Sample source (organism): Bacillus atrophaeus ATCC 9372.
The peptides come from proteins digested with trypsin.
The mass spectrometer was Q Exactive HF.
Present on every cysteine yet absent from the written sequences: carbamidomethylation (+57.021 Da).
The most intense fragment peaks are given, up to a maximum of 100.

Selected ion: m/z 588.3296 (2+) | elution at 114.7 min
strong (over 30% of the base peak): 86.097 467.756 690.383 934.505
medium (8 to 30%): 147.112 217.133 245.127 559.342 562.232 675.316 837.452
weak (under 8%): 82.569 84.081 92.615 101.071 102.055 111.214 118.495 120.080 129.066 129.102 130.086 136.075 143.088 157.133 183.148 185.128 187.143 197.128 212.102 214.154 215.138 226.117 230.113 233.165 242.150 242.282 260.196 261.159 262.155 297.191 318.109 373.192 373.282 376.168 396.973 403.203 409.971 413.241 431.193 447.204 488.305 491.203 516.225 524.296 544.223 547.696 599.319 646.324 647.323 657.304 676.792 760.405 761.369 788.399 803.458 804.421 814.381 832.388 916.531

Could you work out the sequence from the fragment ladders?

Taking the precursor at m/z 588.3296 with its charge of 2+, we get a neutral mass of 1174.645 Da.

In the y series, reading runs from the C-terminus and begins at water plus a proton (19.018):
y1 147.112: +128.094 = K
y2 260.196: +113.084 = L/I
y3 373.282: +113.086 = L/I
y4 488.305: +115.023 = D
y5 559.342: +71.037 = A
y6 690.383: +131.041 = M
y7 837.452: +147.069 = F
y8 934.505: +97.053 = P
Mass difference, last y ion to MH+: 241.15 = a gap that could be L/I + Q

The b ions, taken from the N-terminus, build up from a proton (1.007):
b ion 129.066: +128.059 = a gap that could be Q, or A + G
b ion 242.150: +113.084 = L/I

That gives [128.059]LPFMADLLK; these steps do not settle the rest. Read L as L or I.

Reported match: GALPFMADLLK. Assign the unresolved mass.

GA weighs 128.059, for the gap of 128.059.
Total: 1174.642 Da calculated, 1174.645 Da from the precursor.

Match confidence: very strong, 99%
Explained peaks:
m/z 84.081: imm(K-NH3)
m/z 86.097: imm(L/I)
m/z 101.071: a2
m/z 120.080: imm(F)
m/z 129.066: b2
m/z 129.102: y1-H2O
m/z 130.086: y1-NH3
m/z 147.112: y1
m/z 157.133: int(AL-CO)
m/z 185.128: int(AL)
m/z 214.154: a3
m/z 217.133: int(PF-CO)
m/z 242.150: b3
m/z 245.127: int(PF)
m/z 260.196: y2
m/z 318.109: int(MAD)
m/z 373.282: y3
m/z 376.168: int(PFM)
m/z 413.241: int(ADLL)
m/z 431.193: int(MADL)
m/z 447.204: int(PFMA)
m/z 467.756: y8(2+)
m/z 488.305: y4
m/z 524.296: y9(2+)
m/z 559.342: y5
m/z 562.232: int(PFMAD)
m/z 675.316: int(PFMADL)
m/z 690.383: y6
m/z 837.452: y7
m/z 934.505: y8